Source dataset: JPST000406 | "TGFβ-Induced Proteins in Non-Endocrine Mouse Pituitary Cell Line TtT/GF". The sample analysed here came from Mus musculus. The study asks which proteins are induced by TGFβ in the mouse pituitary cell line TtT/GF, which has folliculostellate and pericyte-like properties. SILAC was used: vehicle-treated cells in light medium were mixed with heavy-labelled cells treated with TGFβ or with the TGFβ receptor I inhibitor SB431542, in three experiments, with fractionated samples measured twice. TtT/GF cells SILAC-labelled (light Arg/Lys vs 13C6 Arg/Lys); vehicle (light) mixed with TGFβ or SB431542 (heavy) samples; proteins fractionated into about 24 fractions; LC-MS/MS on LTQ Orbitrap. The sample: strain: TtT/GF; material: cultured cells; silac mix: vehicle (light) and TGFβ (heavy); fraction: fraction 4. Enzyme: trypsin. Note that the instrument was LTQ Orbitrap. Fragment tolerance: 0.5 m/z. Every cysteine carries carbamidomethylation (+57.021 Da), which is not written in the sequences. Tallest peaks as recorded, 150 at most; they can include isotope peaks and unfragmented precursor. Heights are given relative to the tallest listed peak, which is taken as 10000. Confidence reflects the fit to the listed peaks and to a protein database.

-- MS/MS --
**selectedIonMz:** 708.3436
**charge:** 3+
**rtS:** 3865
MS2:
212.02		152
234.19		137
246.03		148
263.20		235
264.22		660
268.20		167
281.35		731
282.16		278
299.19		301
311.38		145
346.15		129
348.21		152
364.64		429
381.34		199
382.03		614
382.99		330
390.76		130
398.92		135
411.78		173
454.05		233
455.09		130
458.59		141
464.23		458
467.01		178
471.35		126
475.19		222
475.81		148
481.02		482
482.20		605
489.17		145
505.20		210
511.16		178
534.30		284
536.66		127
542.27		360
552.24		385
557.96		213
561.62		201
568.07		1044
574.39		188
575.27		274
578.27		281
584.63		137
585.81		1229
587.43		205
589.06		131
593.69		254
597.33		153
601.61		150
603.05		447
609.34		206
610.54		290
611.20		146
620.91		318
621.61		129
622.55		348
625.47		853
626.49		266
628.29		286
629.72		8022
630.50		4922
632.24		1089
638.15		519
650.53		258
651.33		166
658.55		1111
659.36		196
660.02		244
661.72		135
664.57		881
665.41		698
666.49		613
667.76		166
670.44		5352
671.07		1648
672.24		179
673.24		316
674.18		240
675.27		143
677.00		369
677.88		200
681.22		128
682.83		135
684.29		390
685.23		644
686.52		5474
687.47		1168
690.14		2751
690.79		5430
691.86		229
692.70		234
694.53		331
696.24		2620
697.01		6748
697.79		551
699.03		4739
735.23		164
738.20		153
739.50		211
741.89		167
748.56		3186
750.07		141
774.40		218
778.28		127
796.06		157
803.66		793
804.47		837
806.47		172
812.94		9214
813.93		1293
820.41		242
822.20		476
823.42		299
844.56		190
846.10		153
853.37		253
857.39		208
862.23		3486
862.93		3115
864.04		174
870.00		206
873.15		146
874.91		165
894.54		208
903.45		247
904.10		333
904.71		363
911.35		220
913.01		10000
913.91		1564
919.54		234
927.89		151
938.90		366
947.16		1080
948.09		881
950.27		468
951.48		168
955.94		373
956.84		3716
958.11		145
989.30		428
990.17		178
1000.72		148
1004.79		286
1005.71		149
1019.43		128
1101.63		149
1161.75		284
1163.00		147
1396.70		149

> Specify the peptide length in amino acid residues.
Peptide length = 19 residues.

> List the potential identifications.
NPSTVEVFDLAQSNSEHSR[Label:13C(6)]
Conf.: 0.99

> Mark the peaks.
- b3, 299.19
- b5-NH3, 482.20
- y4, 534.30
- y10(2+), 568.07
- y11(2+), 625.47
- b6, 628.29
- y17-H2O(3+), 632.24
- y18-H2O(3+), 664.57
- y18(3+), 670.44
- y12-H2O(2+) or y12-NH3(2+), 690.14
- y12(2+), 699.03
- y13(2+), 748.56
- y14(2+), 812.94
- b8-NH3, 857.39
- y15(2+), 862.23
- y16(2+), 913.01
- y17(2+), 956.84

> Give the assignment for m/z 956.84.
That peak, m/z 956.84, is y17(2+): the last 17 residues (STVEVFDLAQSNSEHSR), charge 2+.

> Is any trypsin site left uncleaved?
None.

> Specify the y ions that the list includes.
y4, y10, y11, y12, y13, y14, y15, y16, y17 and y18.

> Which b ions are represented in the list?
b3 and b6.